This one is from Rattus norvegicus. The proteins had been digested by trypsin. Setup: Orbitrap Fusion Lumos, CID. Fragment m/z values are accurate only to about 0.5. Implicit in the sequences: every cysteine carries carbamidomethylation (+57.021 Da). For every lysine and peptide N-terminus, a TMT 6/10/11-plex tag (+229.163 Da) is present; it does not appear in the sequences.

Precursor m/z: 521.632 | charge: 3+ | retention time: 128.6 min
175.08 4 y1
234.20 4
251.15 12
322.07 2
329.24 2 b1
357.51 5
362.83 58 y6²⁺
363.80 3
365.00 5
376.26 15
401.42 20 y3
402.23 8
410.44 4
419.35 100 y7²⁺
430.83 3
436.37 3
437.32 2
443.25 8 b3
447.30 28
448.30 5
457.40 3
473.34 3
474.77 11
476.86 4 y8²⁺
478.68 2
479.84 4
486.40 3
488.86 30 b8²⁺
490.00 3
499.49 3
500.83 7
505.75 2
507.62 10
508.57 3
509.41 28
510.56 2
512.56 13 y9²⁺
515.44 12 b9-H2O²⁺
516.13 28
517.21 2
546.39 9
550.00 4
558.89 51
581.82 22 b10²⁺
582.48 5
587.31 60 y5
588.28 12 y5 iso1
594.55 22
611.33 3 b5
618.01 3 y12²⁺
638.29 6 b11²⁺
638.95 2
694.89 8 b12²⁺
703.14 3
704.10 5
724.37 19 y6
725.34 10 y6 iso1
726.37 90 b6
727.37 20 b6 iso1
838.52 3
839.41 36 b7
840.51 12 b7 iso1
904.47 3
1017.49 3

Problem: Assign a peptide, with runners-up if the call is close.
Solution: VGGPADLHADLLR
Match confidence: confident

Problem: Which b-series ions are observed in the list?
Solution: b1, b3, b5, b6, b7, b8, b10, b11 and b12.

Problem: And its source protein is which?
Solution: Succinate-semialdehyde dehydrogenase, mitochondrial (Aldh5a1, P51650), residues 36 to 48.

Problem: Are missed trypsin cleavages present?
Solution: No, none.

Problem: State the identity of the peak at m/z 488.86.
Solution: Ion b8²⁺ is the peak at m/z 488.86: the first 8 residues (VGGPADLH), charge 2+.